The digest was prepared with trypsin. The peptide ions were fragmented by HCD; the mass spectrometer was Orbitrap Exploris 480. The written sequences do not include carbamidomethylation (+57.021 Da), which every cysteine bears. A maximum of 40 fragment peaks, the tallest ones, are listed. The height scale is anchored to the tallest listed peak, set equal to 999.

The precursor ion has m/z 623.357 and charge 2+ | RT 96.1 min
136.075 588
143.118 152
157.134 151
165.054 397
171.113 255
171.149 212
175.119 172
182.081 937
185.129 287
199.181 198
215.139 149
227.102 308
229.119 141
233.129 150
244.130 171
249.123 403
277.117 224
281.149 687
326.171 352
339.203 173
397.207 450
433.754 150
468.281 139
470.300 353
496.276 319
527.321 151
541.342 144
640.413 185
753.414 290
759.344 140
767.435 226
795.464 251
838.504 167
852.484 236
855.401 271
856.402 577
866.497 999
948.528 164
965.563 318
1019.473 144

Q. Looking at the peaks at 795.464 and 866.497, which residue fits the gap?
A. The separation is 71.033, consistent with alanine (A) at residue mass 71.037.

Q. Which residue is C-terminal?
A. It is tyrosine (Y).

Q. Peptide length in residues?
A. 11 residues in total.

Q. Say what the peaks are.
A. y1 +Y at 182.08, y2 +V at 281.15, b2 +ID at 229.12, b4 +KL at 470.30, b7 +PEV at 795.46, b8 +A at 866.50, b8++ at 433.75, b9 +V at 965.56, b3-H2O at 339.20, b9-NH3 at 948.53, a8 at 838.50, int(VA-CO) at 143.12, int(VA) at 171.11, int(PE) at 227.10, int(DK) at 244.13, int(PEV) at 326.17, int(PEVA) at 397.21, int(KLPE) at 468.28, int(PEVAV) at 496.28, imm(Y) at 136.08

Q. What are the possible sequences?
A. IDKLPEVAVVY
Conf.: 99%
Alternative assignments: none in contention

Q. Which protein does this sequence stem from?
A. Periplasmic L-asparaginase II (ansB, Q1LN10), residues 257 to 267.

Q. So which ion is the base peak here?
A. The ion b8 gives the peak at m/z 866.497; it corresponds to the first 8 residues (IDKLPEVA), charge 1+.

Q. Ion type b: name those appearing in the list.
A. b2, b4, b7, b8 and b9.

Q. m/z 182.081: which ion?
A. The m/z 182.081 peak is y1, meaning the last residue (Y), charge 1+.